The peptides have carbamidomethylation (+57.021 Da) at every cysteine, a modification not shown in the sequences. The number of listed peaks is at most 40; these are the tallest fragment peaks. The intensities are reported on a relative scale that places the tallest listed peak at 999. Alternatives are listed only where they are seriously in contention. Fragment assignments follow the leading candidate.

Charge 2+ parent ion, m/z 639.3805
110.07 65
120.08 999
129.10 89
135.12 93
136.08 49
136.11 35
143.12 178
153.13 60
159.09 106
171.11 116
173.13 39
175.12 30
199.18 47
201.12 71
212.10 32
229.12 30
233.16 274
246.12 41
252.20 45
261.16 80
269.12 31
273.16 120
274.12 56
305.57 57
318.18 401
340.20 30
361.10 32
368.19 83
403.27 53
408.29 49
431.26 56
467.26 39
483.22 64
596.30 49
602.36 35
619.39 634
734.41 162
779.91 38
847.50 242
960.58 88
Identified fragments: 153.13 y1+ +K[+6.0201], 252.20 y2+ +V, 408.29 y4+ +GV, 619.39 y6+ +PN, 734.41 y7+ +D, 847.50 y8+ +I, 960.58 y9+ +I, 171.11 b2+ +GL, 318.18 b3+ +F, 431.26 b4+ +I, 135.12 y1-H2O+, 136.11 y1-NH3+, 602.36 y6-NH3+, 143.12 a2+, 403.27 a4+, 201.12 int. ID-CO, 212.10 int. PN, 229.12 int. ID, 233.16 int. LF-CO, 261.16 int. LF, 269.12 int. PNG, 368.19 int. PNGV, 467.26 int. PNGVV, 120.08 immonium F
Best hit: GLFIIDPNGVVK[+6.0201] [99%]
Monoisotopic mass: 1276.7487 Da; Share of listed intensity explained: 81%; Bonds covered: 8 of 11; Neutral mass: 1276.746 Da

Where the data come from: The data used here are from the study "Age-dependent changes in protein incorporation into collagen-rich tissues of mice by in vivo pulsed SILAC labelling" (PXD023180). Derived from Mus musculus. Sample conditions: treatment: pulsed SILAC heavy lysine diet. Enzyme: trypsin. For these spectra the fragmentation method was HCD.